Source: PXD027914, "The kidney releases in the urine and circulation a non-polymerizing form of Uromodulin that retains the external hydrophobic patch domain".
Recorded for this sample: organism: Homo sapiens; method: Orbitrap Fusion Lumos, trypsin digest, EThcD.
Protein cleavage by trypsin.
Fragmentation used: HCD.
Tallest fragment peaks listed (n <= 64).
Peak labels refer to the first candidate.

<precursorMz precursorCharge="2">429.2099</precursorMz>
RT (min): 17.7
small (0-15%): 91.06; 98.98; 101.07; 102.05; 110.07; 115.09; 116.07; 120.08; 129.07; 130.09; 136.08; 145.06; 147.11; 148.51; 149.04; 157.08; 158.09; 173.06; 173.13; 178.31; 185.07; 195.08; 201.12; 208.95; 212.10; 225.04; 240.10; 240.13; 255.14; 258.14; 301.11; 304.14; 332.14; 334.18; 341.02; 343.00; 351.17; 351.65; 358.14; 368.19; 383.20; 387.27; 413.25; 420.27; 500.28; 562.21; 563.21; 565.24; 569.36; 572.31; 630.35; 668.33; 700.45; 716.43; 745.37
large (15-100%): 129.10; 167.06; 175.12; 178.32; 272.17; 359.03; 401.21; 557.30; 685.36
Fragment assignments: 175.12 (y1 +R), 272.17 (y2 +P), 401.21 (y3 +E), 500.28 (y4 +V), 557.30 (y5 +G), 685.36 (y6 +Q), 173.06 (b1 +[Carbamyl]-E), 301.11 (b2 +Q), 358.14 (b3 +G), 158.09 (y1-NH3), 255.14 (y2-NH3), 383.20 (y3-H2O), 668.33 (y6-NH3), 334.18 (y6-H2O++), 145.06 (a1), 101.07 (imm. Q), 102.05 (imm. E)
Possible sequences:
1. [Carbamyl]-EQGVEPR (prob. 90%)
Mods: carbamylation on the N-terminus | Molecular formula: C34H56N12O14 | Share of listed intensity explained: 39% | Cleavages seen: 6 of 6 | Stretches of unproven order: none